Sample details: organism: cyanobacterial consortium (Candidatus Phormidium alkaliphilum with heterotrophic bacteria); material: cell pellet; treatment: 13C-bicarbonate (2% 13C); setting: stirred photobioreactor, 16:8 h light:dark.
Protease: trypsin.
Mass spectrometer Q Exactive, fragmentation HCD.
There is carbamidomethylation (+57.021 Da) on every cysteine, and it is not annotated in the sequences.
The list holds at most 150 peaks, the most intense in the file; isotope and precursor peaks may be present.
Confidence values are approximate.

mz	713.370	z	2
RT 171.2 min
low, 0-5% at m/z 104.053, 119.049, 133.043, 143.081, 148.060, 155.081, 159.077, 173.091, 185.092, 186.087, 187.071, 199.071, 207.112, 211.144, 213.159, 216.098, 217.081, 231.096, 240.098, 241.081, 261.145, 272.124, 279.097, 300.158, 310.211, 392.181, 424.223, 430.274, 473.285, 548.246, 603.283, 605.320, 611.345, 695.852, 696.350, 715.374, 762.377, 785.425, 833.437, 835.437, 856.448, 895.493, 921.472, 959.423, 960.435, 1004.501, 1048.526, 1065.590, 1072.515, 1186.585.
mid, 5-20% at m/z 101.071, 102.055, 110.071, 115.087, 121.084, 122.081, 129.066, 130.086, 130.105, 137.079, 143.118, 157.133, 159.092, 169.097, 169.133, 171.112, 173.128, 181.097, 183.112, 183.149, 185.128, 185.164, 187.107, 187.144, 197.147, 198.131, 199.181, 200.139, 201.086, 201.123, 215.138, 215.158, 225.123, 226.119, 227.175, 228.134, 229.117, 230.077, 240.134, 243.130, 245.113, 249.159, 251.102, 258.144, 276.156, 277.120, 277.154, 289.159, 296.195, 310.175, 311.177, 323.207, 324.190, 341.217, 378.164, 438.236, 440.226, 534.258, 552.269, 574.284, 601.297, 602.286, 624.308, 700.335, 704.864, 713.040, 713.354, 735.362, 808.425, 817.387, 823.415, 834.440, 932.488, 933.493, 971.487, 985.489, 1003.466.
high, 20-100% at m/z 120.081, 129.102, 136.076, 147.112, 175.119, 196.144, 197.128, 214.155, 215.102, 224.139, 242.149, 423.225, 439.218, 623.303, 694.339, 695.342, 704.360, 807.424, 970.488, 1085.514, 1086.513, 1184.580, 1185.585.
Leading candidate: QIVDYIAAEFEK
Probability correct: 99%
Formula: C66H100N14O21; Calculated monoisotopic mass: 1424.7187 Da; Intensity explained: 66%; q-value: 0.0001; Precursor neutral mass: 1424.725 Da; Order taken from the database: Q1-I2
Assignments: 101.071 = a1, 102.055 = imm. E, 115.087 = internal AA-CO, 120.081 = imm. F, 121.084 = imm. F M+1, 129.102 = y1-H2O, 130.086 = y1-NH3, 130.105 = y1-H2O M+1, 136.076 = imm. Y, 137.079 = imm. Y M+1, 143.081 = internal AA, 147.112 = y1, 157.133 = internal IA-CO, 173.091 = internal AE-CO, 185.128 = internal IA, 185.164 = internal IV-CO, 187.107 = internal VD-CO, 201.086 = internal AE, 213.159 = internal IV, 214.155 = a2, 215.102 = internal VD, 215.158 = a2 M+1, 224.139 = b2-H2O, 225.123 = b2-NH3, 242.149 = b2, 249.159 = internal YI-CO, 251.102 = internal DY-CO, 258.144 = y2-H2O, 272.124 = internal AAE, 276.156 = y2, 277.120 = internal EF, 277.154 = internal YI, 279.097 = internal DY, 323.207 = b3-H2O, 324.190 = b3-NH3, 341.217 = b3, 378.164 = internal VDY, 392.181 = internal DYI, 423.225 = y3, 438.236 = b4-H2O, 439.218 = b4-NH3, 534.258 = y4-H2O, 552.269 = y4, 601.297 = b5-H2O, 602.286 = b5-NH3, 623.303 = y5, 624.308 = y5 M+1, 694.339 = y6, 695.342 = y6 M+1, 696.350 = y6 M+2, 704.360 = parent-H2O^2, 704.864 = parent-H2O^2 M+1, 785.425 = b7-H2O, 807.424 = y7, 808.425 = y7 M+1, 856.448 = b8-H2O, 970.488 = y8, 971.487 = y8 M+1, 985.489 = b9-H2O, 1085.514 = y9, 1086.513 = y9 M+1, 1184.580 = y10, 1185.585 = y10 M+1, 1186.585 = y10 M+2